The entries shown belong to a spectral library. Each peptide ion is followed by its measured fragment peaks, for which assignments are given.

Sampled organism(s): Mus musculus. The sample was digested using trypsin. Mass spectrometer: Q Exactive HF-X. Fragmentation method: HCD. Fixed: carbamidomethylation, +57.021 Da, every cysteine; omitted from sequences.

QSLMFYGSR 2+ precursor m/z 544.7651
101.07 20 a1
102.06 12
104.05 22 Imm-M
110.07 12
120.08 25 Imm-F
129.10 77
130.09 23
131.12 50
136.08 26 Imm-Y
147.11 43
158.09 11 y1-NH3
159.09 43
170.06 28
175.12 16 y1
201.12 12
215.71 15
225.12 22
240.13 19
242.15 52
260.11 15
305.13 19
322.16 18
328.20 15
347.19 11
423.73 17
478.76 25
479.25 38
482.24 17 y4
512.27 14
526.79 27
535.76 26 precursor-H2O(2+)
568.25 15
605.27 21
629.31 27 y5
700.35 11
718.36 58
760.35 21 y6
846.46 100
873.43 15 y7
1024.46 16
Est. probability: 99%

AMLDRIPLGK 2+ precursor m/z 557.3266
110.07 17
120.08 100
127.09 19
129.10 58 y1-H2O
130.09 14 y1-NH3
136.08 9
143.12 18
147.11 23 y1
155.08 12
173.13 15
175.09 21 a2
187.14 75
203.09 12 b2
203.12 9
204.14 24 y2
215.14 15
226.12 13
226.16 17
235.11 19
263.10 10
276.17 33
331.16 26
414.27 13 y4
471.75 49
521.81 9 y9(2+)
547.28 13
587.30 9 b5
645.86 10
662.86 17
667.34 12
675.34 10
700.38 14 b6
718.38 17
726.89 9
727.39 29
845.45 11
882.52 12 a8
910.52 17 b8
911.57 24 y8
942.50 10
Est. probability: 99%

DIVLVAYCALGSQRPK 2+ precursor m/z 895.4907
101.07 21 Imm-Q
136.08 16 Imm-Y
201.12 21 a2
213.16 15 int IV
223.11 16
228.14 17
229.12 47 b2
243.11 15
251.10 22
303.94 25
328.19 100 b3
356.19 17
380.15 34
438.24 17
441.27 78 b4
528.27 19
539.28 25
540.35 22 b5
611.38 23 b6
649.84 22
672.38 30 y6
675.36 15 y12(2+)
731.90 18 y13(2+)
749.42 62
802.45 14
850.47 54
856.50 16 y8
949.53 35
1015.56 16
1016.54 42 y9
1020.57 62
1131.61 31
1148.63 37
1179.59 53 y10
1250.63 89 y11
1261.72 36
1298.67 50
1332.75 20
1349.71 38 y12
1462.79 15 y13
Est. probability: 99%